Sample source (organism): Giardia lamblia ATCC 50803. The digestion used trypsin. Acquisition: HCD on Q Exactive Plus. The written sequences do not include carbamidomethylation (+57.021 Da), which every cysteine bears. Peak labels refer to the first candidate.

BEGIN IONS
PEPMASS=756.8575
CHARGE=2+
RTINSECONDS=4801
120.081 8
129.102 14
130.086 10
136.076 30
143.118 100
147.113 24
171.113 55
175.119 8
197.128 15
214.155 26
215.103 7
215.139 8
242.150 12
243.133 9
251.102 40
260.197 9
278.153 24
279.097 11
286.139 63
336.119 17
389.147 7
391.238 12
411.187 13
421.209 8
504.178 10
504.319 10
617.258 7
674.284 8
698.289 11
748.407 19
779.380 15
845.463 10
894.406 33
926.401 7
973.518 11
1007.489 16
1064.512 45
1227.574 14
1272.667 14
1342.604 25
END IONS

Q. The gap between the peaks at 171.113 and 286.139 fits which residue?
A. The distance between the peaks is 115.026, which fits the residue mass of aspartate (D), 115.027.

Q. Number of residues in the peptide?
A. 13 amino acid residues.

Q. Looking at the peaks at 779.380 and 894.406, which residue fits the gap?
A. The separation is 115.026, consistent with aspartate (D) at residue mass 115.027.

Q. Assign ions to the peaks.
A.
147.113  y1 +K
278.153  y2 +M
391.238  y3 +I
504.319  y4 +L
779.380  y6 +CD
894.406  y7 +D
1007.489  y8 +L
1064.512  y9 +G
1227.574  y10 +Y
1342.604  y11 +D
171.113  b2 +AV
286.139  b3 +D
129.102  y1-H2O
130.086  y1-NH3
143.118  a2
215.103  VD internal
251.102  DY-CO internal
279.097  DY internal
336.119  DYG internal
389.147  LDC internal
504.178  LDCD internal
136.076  imm. Y

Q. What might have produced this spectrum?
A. AVDYGLDCDLIMK, 99%

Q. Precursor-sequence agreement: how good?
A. The error is +0.3 ppm, given a calculated m/z of 756.8573.

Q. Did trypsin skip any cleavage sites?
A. There are none.

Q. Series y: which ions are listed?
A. y1, y2, y3, y4, y6, y7, y8, y9, y10 and y11.

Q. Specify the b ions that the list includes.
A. b2 and b3.